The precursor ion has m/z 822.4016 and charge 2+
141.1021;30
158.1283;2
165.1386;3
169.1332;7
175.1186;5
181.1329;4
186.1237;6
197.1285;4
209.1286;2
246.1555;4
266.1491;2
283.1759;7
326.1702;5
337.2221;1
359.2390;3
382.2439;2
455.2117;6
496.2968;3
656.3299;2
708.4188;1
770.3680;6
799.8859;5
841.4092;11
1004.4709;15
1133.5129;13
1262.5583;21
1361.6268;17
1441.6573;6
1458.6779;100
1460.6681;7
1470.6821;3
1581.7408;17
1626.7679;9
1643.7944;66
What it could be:
1. (cam)-KPVEEYANC(cam)HLAR (0.65)
2. K(cam)PVEEYANC(cam)HLAR (0.25)
These differ only in where the modification sits.
Taxon: Homo sapiens
Measured neutral mass: 1642.789 Da
Peak identities under the best match: y12 at 1458.6779; prec at 1643.7944; y10 at 1262.5583; y11 at 1361.6268; y8 at 1004.4709; y9 at 1133.5129; y7 at 841.4092; PV-CO internal at 169.1332; b2 at 283.1759; y6 at 770.3680; b1 at 186.1237; y12-NH3 at 1441.6573; PVEE internal at 455.2117; y1 at 175.1186; PVE internal at 326.1702; y2 at 246.1555; PV internal at 197.1285; y4 at 496.2968; y3 at 359.2390; a1 at 158.1283; y5 at 656.3299; b3 at 382.2439; b2-NH3 at 266.1491

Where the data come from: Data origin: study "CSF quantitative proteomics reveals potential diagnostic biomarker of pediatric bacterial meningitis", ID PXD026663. Material from Homo sapiens was analysed. Conditions of this sample: material: cerebrospinal fluid. Protein digestion was performed with trypsin. MS instrument: Q Exactive. These are deconvoluted peaks, so an ion of higher charge, the precursor included, can appear at its 1+ m/z.